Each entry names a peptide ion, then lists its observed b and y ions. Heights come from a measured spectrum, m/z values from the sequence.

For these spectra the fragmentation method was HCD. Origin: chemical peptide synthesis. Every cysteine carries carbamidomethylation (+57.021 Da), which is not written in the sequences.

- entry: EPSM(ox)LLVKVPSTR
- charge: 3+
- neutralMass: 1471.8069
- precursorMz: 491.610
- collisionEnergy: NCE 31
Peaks
{175.119, 5} "y1"
{182.103, 1} "y3 2+"
{230.629, 19} "y4 2+"
{276.167, 1} "y2"
{280.164, 2} "y5 2+"
{344.211, 5} "y6 2+"
{363.199, 8} "y3"
{393.745, 3} "y7 2+"
{450.287, 4} "y8 2+"
{460.251, 100} "y4"
{506.829, 8} "y9 2+"
{559.320, 15} "y5"
{580.347, 4} "y10 2+"
{623.863, 13} "y11 2+"
{687.415, 11} "y6"
{786.483, 6} "y7"
{899.567, 3} "y8"
{1012.651, 1} "y9"

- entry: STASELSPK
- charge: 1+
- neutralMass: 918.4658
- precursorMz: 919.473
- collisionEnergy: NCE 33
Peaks
{147.113, 16} "y1"
{189.087, 8} "b2"
{244.166, 100} "y2"
{260.124, 9} "b3"
{331.198, 97} "y3"
{347.156, 13} "b4"
{444.282, 32} "y4"
{476.199, 33} "b5"
{573.324, 13} "y5"
{589.283, 22} "b6"
{660.356, 14} "y6"
{676.315, 22} "b7"
{731.393, 9} "y7"

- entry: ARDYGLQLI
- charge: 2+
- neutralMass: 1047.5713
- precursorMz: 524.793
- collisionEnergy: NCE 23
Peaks
{132.102, 16} "y1"
{228.146, 1} "b2"
{245.186, 35} "y2"
{338.674, 5} "b6 2+"
{343.172, 1} "b3"
{373.245, 3} "y3"
{402.704, 40} "b7 2+"
{459.246, 31} "b8 2+"
{486.329, 1} "y4"
{506.236, 2} "b4"
{563.257, 5} "b5"
{676.341, 22} "b6"
{804.400, 100} "b7"
{917.484, 31} "b8"

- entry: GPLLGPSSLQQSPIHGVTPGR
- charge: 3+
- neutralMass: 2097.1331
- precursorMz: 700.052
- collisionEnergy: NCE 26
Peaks
{155.081, 9} "b2"
{268.166, 25} "b3"
{329.193, 3} "y3"
{362.198, 2} "y7 2+"
{381.250, 12} "b4"
{430.241, 3} "y4"
{438.271, 12} "b5"
{467.267, 3} "y9 2+"
{510.783, 2} "y10 2+"
{529.309, 1} "y5"
{574.812, 1} "y11 2+"
{586.331, 6} "y6"
{622.356, 1} "b7"
{638.841, 2} "y12 2+"
{695.383, 4} "y13 2+"
{709.388, 1} "b8"
{723.390, 3} "y7"
{738.900, 6} "y14 2+"
{756.912, 1} "b15 2+"
{782.416, 2} "y15 2+"
{830.942, 61} "y16 2+"
{859.453, 100} "y17 2+"
{915.995, 23} "y18 2+"
{933.526, 4} "y9"
{950.531, 1} "b10"
{972.537, 5} "y19 2+"
{1020.559, 3} "y10"
{1078.589, 1} "b11"
{1148.617, 2} "y11"
{1276.676, 1} "y12"

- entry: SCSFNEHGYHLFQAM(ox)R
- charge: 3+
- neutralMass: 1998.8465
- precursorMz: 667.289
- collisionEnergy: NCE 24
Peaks
{175.119, 4} "y1"
{248.070, 26} "b2"
{335.102, 5} "b3"
{521.250, 4} "y4"
{569.777, 6} "y9 2+"
{610.233, 15} "b10 2+"
{668.318, 11} "y5"
{702.828, 4} "y11 2+"
{740.309, 3} "b12 2+"
{759.849, 19} "y12 2+"
{781.403, 5} "y6"
{804.338, 3} "b13 2+"
{833.383, 25} "y13 2+"
{876.899, 100} "y14 2+"

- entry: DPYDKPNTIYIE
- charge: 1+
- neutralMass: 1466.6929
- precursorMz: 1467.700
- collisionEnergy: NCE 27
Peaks
{213.087, 7} "b2"
{376.150, 21} "b3"
{424.208, 2} "y3"
{491.177, 48} "b4"
{619.272, 36} "b5"
{716.325, 6} "b6"
{830.368, 7} "b7"
{849.435, 71} "y7"
{931.416, 18} "b8"
{977.530, 30} "y8"
{1044.500, 69} "b9"
{1092.557, 28} "y9"
{1207.563, 36} "b10"
{1255.620, 8} "y10"
{1320.647, 38} "b11"
{1352.673, 100} "y11"

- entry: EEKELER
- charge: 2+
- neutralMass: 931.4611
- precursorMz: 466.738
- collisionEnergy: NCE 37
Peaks
{175.119, 83} "y1"
{304.162, 29} "y2"
{337.695, 19} "y5 2+"
{417.246, 84} "y3"
{546.288, 100} "y4"
{674.383, 49} "y5"

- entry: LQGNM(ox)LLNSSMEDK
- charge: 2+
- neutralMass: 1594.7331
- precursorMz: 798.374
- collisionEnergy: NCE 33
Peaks
{147.113, 25} "y1"
{242.150, 100} "b2"
{262.140, 50} "y2"
{299.171, 23} "b3"
{391.182, 23} "y3"
{413.214, 11} "b4"
{462.211, 2} "y8 2+"
{522.223, 23} "y4"
{560.250, 11} "b5"
{609.255, 28} "y5"
{649.292, 3} "y11 2+"
{673.334, 5} "b6"
{696.287, 43} "y6"
{741.832, 5} "y13 2+"
{786.418, 2} "b7"
{810.330, 81} "y7"
{923.414, 64} "y8"
{1036.498, 36} "y9"
{1183.533, 17} "y10"
{1205.565, 1} "b11"
{1297.576, 9} "y11"
{1354.598, 69} "y12"